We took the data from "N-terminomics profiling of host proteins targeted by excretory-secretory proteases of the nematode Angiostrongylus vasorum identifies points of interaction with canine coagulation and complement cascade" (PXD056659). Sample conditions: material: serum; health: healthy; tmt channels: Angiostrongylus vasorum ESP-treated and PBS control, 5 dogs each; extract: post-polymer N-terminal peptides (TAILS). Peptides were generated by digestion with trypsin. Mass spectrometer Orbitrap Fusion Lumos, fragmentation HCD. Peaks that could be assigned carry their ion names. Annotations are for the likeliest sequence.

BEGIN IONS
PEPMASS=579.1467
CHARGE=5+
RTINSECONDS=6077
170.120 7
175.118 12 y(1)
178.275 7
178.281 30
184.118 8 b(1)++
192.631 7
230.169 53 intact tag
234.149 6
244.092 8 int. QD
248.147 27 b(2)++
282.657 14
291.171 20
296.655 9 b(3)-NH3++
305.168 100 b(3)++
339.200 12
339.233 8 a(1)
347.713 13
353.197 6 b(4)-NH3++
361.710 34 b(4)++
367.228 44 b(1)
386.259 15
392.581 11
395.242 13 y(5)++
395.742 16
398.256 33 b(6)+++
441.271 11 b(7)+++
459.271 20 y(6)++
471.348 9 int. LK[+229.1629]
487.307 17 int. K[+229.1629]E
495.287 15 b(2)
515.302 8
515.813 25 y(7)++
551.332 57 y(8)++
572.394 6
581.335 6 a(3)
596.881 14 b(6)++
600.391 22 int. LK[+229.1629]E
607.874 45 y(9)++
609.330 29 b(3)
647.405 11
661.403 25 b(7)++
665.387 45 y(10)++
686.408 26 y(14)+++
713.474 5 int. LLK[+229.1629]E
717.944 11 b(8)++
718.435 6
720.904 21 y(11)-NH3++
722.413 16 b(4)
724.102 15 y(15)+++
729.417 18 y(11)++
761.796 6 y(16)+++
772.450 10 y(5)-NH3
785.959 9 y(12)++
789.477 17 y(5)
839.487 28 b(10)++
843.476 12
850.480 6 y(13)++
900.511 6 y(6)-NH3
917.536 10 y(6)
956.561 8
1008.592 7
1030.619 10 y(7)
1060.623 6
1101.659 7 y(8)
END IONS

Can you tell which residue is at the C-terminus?
R = arginine.

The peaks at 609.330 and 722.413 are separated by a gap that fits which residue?
The spacing of 113.083 matches leucine or isoleucine (L/I), whose residue mass is 113.084.

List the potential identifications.
[+229.1629]-HQNLLK[+229.1629]ELQDLALQGAK[+229.1629]ER
Estimated confidence: almost certain
Next best: none in contention